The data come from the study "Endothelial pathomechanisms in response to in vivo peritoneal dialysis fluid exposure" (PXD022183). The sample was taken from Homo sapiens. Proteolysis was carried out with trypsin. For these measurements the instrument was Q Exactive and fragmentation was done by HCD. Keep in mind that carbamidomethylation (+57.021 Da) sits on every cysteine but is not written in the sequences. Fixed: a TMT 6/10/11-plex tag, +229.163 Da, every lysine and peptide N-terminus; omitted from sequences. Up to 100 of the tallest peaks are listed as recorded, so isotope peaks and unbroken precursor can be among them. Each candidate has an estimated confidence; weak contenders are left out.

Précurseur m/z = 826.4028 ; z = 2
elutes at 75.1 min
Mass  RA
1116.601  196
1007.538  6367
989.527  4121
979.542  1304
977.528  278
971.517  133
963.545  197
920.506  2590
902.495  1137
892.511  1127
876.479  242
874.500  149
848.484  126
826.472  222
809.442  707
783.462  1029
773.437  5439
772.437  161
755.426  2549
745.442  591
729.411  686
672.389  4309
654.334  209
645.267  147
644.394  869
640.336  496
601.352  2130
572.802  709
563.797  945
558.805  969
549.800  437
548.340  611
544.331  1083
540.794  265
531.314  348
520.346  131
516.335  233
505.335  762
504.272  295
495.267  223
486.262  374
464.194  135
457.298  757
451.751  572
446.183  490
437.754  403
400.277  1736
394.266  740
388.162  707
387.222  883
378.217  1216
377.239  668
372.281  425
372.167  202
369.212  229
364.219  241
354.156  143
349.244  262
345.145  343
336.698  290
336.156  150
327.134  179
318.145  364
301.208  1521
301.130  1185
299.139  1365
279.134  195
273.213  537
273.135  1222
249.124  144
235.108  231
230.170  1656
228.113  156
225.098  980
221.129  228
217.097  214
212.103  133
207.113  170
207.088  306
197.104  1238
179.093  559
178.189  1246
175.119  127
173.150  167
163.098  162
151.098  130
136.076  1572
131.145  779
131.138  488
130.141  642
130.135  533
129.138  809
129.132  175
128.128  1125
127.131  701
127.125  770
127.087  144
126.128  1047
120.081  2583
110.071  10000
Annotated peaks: immonium H = 110.071 | immonium F = 120.081 | reporter ion = 126.128 | reporter ion = 127.125 | reporter ion = 127.131 | reporter ion = 128.128 | reporter ion = 129.132 | reporter ion = 129.138 | reporter ion = 130.135 | reporter ion = 130.141 | reporter ion = 131.138 | reporter ion = 131.145 | immonium Y = 136.076 | int(SH-CO) = 197.104 | int(SH-H2O) = 207.088 | int(FS-CO) = 207.113 | int(FS-H2O) = 217.097 | int(TF-CO) = 221.129 | int(SH) = 225.098 | intact tag = 230.170 | int(FS) = 235.108 | int(TF) = 249.124 | int(HY-CO) = 273.135 | a1 = 273.213 | int(HY) = 301.130 | b1 = 301.208 | int(TFS-H2O) = 318.145 | y2-H2O = 327.134 | int(TFS) = 336.156 | y2 = 345.145 | int(FSH-H2O) = 354.156 | int(FSH) = 372.167 | a2 = 372.281 | int(SHY) = 388.162 | b2 = 400.277 | b3 = 457.298 | int(HYY) = 464.194 | a4 = 516.335 | b4 = 544.331 | b10-H2O^2 = 563.797 | b10^2 = 572.802 | b5 = 601.352 | a6 = 644.394 | y4 = 645.267 | b11^2 = 654.334 | b6 = 672.389 | a7 = 745.442 | b7-H2O = 755.426 | b7 = 773.437 | a8 = 892.511 | b8-H2O = 902.495 | b8 = 920.506 | a9 = 979.542 | b9-H2O = 989.527 | b9 = 1007.538
What it could be: {"AVGSGATFSHYYY": "very high"}
Chemical formula: C75[13C]4H107N16[15N]O22; Monoisotopic mass: 1650.7881 Da; Precursor neutral mass: 1650.791 Da